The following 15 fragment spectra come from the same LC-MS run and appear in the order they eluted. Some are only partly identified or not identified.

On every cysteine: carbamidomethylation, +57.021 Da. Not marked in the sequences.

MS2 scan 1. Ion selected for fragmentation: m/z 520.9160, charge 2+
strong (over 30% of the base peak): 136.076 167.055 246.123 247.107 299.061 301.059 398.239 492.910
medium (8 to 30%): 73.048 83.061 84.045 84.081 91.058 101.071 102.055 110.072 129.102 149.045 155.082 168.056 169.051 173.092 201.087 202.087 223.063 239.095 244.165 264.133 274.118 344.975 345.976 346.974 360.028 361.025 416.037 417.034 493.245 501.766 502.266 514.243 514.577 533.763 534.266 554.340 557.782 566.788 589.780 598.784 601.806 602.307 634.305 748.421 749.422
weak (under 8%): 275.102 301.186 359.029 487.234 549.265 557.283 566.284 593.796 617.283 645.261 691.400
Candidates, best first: not identified

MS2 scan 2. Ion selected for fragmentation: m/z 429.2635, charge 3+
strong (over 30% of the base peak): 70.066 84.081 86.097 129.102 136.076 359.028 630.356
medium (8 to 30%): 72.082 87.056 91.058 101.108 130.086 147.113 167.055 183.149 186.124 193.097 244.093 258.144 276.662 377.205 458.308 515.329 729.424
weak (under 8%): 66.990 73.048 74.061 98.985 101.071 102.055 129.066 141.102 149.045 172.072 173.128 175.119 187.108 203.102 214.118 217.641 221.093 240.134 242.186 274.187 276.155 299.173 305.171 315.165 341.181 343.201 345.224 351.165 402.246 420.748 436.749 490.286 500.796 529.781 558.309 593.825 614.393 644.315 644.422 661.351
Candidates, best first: unknown

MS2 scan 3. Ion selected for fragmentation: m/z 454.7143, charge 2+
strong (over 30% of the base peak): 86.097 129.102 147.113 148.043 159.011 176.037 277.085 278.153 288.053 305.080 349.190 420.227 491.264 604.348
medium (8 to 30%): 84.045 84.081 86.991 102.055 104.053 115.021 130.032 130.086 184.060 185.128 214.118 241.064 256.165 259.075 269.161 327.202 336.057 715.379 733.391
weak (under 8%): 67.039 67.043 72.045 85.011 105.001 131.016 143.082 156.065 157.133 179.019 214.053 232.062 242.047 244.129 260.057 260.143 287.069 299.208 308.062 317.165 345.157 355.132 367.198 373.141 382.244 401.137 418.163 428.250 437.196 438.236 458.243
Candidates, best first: unknown

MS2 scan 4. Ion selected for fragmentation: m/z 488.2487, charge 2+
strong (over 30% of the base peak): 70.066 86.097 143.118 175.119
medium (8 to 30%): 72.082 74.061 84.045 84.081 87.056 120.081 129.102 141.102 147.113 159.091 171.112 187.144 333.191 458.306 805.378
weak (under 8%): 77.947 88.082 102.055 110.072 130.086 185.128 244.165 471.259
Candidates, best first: unknown

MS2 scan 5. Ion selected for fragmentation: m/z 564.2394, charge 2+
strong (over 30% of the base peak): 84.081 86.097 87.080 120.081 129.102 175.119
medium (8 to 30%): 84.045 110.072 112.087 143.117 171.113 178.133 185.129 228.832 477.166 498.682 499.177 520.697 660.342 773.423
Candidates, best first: unassigned

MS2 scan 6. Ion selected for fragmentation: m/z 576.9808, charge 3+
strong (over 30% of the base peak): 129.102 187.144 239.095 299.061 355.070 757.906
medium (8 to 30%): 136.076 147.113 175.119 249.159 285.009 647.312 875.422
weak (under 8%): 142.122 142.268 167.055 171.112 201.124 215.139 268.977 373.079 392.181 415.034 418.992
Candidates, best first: unknown

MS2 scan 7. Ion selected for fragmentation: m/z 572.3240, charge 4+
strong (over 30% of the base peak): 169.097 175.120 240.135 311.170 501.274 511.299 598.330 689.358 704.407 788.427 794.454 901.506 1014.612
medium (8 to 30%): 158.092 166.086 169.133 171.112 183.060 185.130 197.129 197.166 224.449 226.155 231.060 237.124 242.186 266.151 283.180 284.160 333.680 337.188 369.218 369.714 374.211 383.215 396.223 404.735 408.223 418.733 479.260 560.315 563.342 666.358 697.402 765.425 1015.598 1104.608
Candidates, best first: no reliable match

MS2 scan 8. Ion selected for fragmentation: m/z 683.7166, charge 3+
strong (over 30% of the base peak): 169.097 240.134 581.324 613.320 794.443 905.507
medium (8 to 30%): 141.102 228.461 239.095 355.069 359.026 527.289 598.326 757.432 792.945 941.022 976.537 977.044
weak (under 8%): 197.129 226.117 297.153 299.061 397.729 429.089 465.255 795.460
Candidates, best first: unassigned

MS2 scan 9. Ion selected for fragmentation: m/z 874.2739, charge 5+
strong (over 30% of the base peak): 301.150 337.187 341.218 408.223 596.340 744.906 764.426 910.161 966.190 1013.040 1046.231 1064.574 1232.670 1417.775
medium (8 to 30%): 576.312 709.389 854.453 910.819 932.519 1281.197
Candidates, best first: unknown

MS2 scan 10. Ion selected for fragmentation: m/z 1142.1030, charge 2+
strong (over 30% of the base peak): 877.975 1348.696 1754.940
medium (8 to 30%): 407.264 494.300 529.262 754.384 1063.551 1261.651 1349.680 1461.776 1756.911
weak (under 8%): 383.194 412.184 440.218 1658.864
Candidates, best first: no peptide assigned

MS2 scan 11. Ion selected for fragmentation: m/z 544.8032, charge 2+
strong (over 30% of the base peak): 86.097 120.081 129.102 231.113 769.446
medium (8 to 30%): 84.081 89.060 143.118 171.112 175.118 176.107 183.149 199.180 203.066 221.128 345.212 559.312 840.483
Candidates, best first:
* FTAPLVDTPK - high, 90%
Taxon: Caulobacter vibrioides
Residues the ladder does not order: F1-T2, P4-L5, V6-D7, T8-K10
Interpreted peaks: 84.08 (imm. K-NH3), 86.10 (imm. L/I), 120.08 (imm. F), 129.10 (y(1)-H2O), 221.13 (a(2)), 231.11 (b(2)-H2O), 345.21 (y(3)), 559.31 (y(5)), 769.45 (y(7)), 840.48 (y(8))

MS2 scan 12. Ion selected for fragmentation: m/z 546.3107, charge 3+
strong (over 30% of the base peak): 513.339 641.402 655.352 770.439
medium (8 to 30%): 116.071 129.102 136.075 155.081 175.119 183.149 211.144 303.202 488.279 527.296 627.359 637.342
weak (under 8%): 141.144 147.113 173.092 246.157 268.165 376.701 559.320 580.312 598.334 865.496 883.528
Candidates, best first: no peptide assigned

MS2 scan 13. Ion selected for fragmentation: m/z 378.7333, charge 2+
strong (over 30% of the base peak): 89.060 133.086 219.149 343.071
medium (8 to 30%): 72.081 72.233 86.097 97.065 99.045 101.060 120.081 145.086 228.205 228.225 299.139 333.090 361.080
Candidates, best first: unidentified

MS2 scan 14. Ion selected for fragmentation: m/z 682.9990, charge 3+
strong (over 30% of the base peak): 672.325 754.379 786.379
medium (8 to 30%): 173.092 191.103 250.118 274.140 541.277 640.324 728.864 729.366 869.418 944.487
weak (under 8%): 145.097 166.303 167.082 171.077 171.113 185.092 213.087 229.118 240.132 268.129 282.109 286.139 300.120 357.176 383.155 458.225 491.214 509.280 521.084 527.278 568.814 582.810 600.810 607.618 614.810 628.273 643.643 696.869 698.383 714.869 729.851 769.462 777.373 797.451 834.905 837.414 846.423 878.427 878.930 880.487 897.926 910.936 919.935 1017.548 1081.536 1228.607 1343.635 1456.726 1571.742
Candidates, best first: no confident match

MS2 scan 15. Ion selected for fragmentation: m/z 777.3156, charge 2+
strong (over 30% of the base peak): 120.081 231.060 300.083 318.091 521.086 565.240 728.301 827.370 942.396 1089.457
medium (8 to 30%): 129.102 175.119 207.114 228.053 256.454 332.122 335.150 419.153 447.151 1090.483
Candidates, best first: no confident match

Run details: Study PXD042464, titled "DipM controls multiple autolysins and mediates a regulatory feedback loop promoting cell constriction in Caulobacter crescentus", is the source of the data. The analysed material came from Caulobacter vibrioides. Formaldehyde-crosslinked cells grown in M2G with xylose were lysed (French press, Triton X-100), anti-FLAG magnetic bead pull-down, on-bead trypsin digestion, C18 cleanup, LC-MS/MS on Q Exactive Plus. Experimental condition: strain: NA1000 derivative; material: cells; extract: anti-FLAG co-immunoprecipitation after formaldehyde crosslinking. Proteolysis was carried out with trypsin. The peptide ions were fragmented by HCD; the mass spectrometer was Q Exactive Plus.